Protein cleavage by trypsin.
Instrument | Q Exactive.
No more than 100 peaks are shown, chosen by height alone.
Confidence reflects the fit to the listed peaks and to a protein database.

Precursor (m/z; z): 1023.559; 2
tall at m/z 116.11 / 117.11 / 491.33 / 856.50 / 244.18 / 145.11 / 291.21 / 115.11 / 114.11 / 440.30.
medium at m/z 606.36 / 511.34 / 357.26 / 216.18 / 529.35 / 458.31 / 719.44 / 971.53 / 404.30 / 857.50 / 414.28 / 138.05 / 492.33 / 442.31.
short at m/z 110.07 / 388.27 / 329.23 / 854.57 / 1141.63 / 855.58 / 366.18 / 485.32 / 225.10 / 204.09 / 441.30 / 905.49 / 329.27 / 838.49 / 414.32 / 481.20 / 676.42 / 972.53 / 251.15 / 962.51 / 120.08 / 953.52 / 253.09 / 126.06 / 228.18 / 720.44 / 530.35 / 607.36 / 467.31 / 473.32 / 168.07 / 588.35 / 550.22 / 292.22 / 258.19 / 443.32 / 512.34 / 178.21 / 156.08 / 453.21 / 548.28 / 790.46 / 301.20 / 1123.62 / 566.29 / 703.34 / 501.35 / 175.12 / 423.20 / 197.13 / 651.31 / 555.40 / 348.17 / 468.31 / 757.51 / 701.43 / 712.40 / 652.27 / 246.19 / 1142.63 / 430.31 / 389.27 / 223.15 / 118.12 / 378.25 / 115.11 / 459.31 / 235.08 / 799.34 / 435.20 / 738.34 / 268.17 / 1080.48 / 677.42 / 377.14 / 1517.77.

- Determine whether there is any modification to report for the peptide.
  Yes, namely an iTRAQ 4-plex tag on the N-terminus, deamidation on N10 and an iTRAQ 4-plex tag on K16.

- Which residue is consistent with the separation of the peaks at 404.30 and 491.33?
  The peaks are 87.03 apart, matching serine (S) with residue mass 87.03.

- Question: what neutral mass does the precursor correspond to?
  2045.103 Da, which is the difference m/z − 1.00728 multiplied by 2.

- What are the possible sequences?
  [+144.1021]-VITAFNDGLN[+0.9840]HLDSLK[+144.1021]
P(correct): 0.99

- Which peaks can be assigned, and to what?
  imm(H) = 110.07, tag reporter = 114.11, tag reporter = 115.11, tag reporter = 115.11, tag reporter = 116.11, tag reporter = 117.11, tag reporter M+1 = 118.12, imm(F) = 120.08, intact tag = 145.11, a1 = 216.18, int HL-CO = 223.15, int N[+0.9840]H-CO = 225.10, b1 = 244.18, int HL = 251.15, int N[+0.9840]H = 253.09, y1 = 291.21, y1 M+1 = 292.22, a2 = 329.27, b2 = 357.26, int LN[+0.9840]H = 366.18, int FND = 377.14, y2 = 404.30, int GLN[+0.9840]H = 423.20, a3 = 430.31, b3-H2O = 440.30, b3-H2O M+1 = 441.30, int HLDS = 453.21, b3 = 458.31, b3 M+1 = 459.31, y3-H2O = 473.32, int N[+0.9840]HLD = 481.20, y3 = 491.33, y3 M+1 = 492.33, a4 = 501.35, b4-H2O = 511.34, b4-H2O M+1 = 512.34, b4 = 529.35, b4 M+1 = 530.35, y4-H2O = 588.35, y4 = 606.36, y4 M+1 = 607.36, b5 = 676.42, b5 M+1 = 677.42, y5-H2O = 701.43, y5 = 719.44, y5 M+1 = 720.44, b6 = 790.46, y6-H2O = 838.49, y6 = 856.50, y6 M+1 = 857.50, b7 = 905.49, y7-H2O = 953.52, b8 = 962.51, y7 = 971.53, y7 M+1 = 972.53, y9-H2O = 1123.62, y9 = 1141.63, y9 M+1 = 1142.63, y12 = 1517.77